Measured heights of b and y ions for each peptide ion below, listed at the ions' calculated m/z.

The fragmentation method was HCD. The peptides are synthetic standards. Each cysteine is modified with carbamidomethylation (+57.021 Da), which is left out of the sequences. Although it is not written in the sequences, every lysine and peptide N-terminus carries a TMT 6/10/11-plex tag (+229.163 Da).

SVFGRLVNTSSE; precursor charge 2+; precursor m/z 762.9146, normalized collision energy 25
148.060 [15.00] y1;
235.092 [33.01] y2;
317.202 [46.00] b1;
322.124 [14.00] y3;
416.271 [50.98] b2;
423.172 [10.00] y4;
445.276 [10.00] b6 2+;
494.811 [22.00] b7 2+;
537.215 [18.99] y5;
551.832 [20.00] b8 2+;
563.339 [20.00] b3;
602.356 [36.01] b9 2+;
620.361 [8.00] b4;
645.872 [77.00] b10 2+;
689.388 [100.00] b11 2+;
749.368 [5.00] y7;
776.462 [13.00] b5;
962.490 [13.00] y9;
988.614 [12.00] b7;
1102.657 [5.00] b8;
1109.559 [21.00] y10;
1208.627 [12.00] y11

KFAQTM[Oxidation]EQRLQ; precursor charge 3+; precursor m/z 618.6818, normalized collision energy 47
147.076 [47.00] y1;
260.160 [18.99] y2;
294.218 [62.01] b1 2+;
367.752 [75.00] b2 2+;
403.270 [100.00] b3 2+;
416.262 [21.00] y3;
467.300 [74.02] b4 2+;
517.824 [43.99] b5 2+;
544.320 [62.99] y4;
587.428 [18.01] b1;
673.363 [13.00] y5;
734.497 [6.00] b2;
805.534 [7.00] b3;
933.592 [4.00] b4;
1034.640 [2.00] b5

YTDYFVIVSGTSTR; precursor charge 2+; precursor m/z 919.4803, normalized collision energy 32
175.119 [27.00] y1;
276.167 [4.00] y2;
363.199 [4.00] y3;
393.234 [40.99] b1;
464.246 [2.00] y4;
494.281 [15.00] b2;
521.268 [8.00] y5;
608.300 [17.00] y6;
609.308 [100.00] b3;
707.368 [17.00] y7;
772.371 [26.00] b4;
820.452 [22.00] y8;
1018.508 [38.99] b6;
1066.589 [17.00] y10;
1131.592 [22.00] b7;
1229.652 [48.00] y11;
1230.661 [47.00] b8;
1317.693 [4.00] b9;
1344.679 [12.00] y12;
1445.727 [23.00] y13;
1475.762 [2.00] b11

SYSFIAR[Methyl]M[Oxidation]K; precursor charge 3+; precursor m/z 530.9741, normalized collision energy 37
317.202 [27.00] b1;
376.276 [56.01] y1;
480.266 [17.00] b2;
523.311 [14.00] y2;
534.806 [15.00] b7 2+;
567.298 [54.98] b3;
608.323 [6.00] b8 2+;
714.366 [100.00] b4;
827.450 [30.00] b5;
898.487 [23.00] b6;
1215.639 [13.00] b8

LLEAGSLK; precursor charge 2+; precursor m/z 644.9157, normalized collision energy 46
343.254 [100.00] b1;
376.276 [46.00] y1;
456.338 [43.99] b2;
489.360 [18.01] y2;
576.392 [12.00] y3;
585.381 [54.98] b3;
633.413 [20.00] y4;
656.418 [17.00] b4;
704.450 [20.00] y5;
713.440 [17.00] b5;
800.472 [13.00] b6;
833.493 [9.00] y6;
913.556 [2.00] b7;
946.577 [8.00] y7

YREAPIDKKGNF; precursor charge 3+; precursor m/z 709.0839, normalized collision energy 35
339.692 [6.00] b3 2+;
375.211 [3.00] b4 2+;
393.234 [4.00] b1;
480.279 [2.00] b6 2+;
526.337 [100.00] y5 2+;
537.793 [42.99] b7 2+;
549.335 [6.00] b2;
583.850 [7.00] y6 2+;
678.377 [9.00] b3;
688.919 [11.00] y8 2+;
694.409 [12.00] y4;
716.422 [5.00] b8 2+;
724.437 [17.00] y9 2+;
749.414 [5.00] b4;
788.959 [12.00] y10 2+;
959.551 [3.00] b6;
1051.666 [15.00] y5;
1074.578 [52.00] b7

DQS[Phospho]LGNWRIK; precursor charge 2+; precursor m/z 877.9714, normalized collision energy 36
345.197 [100.00] b1;
376.276 [81.98] y1;
473.256 [27.00] b2;
489.360 [36.01] y2;
558.348 [6.00] y7 2+;
645.461 [5.00] y3;
831.540 [5.00] y4;
1002.605 [15.00] y6;
1115.689 [15.00] y7

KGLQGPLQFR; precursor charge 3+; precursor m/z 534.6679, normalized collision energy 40
175.119 [47.00] y1;
294.218 [9.00] b1 2+;
322.187 [10.00] y2;
322.728 [21.00] b2 2+;
330.695 [2.00] y5 2+;
379.270 [27.00] b3 2+;
443.300 [36.01] b4 2+;
450.246 [8.00] y3;
471.810 [100.00] b5 2+;
520.337 [17.00] b6 2+;
576.879 [38.99] b7 2+;
587.428 [4.00] b1;
640.908 [24.00] b8 2+;
660.383 [16.00] y5;
714.442 [12.00] b9 2+;
717.404 [33.01] y6;
757.534 [5.00] b3;
845.463 [18.01] y7;
885.592 [5.00] b4;
942.614 [5.00] b5;
958.547 [5.00] y8;
1015.568 [25.00] y9;
1152.750 [2.00] b7

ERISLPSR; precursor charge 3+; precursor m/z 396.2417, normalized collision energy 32
175.119 [68.99] y1;
180.106 [16.00] y3 2+;
258.161 [50.98] b2 2+;
262.151 [9.00] y2;
314.703 [5.00] b3 2+;
358.219 [20.00] b4 2+;
359.204 [100.00] y3;
414.756 [49.00] y7 2+;
463.287 [11.00] b6 2+;
472.288 [17.00] y4;
506.803 [34.01] b7 2+;
559.320 [33.01] y5;
672.404 [18.99] y6;
828.514 [4.00] b5

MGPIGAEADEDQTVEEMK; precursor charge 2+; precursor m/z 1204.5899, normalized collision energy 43
361.211 [77.98] b1;
376.276 [62.01] y1;
418.232 [100.00] b2;
507.316 [56.01] y2;
515.285 [17.00] b3;
628.369 [39.99] b4;
636.359 [35.01] y3;
685.390 [42.99] b5;
756.428 [26.00] b6;
765.401 [23.00] y4;
885.470 [39.99] b7;
956.507 [14.00] b8;
965.518 [11.00] y6;
1071.534 [18.99] b9;
1315.604 [16.00] b11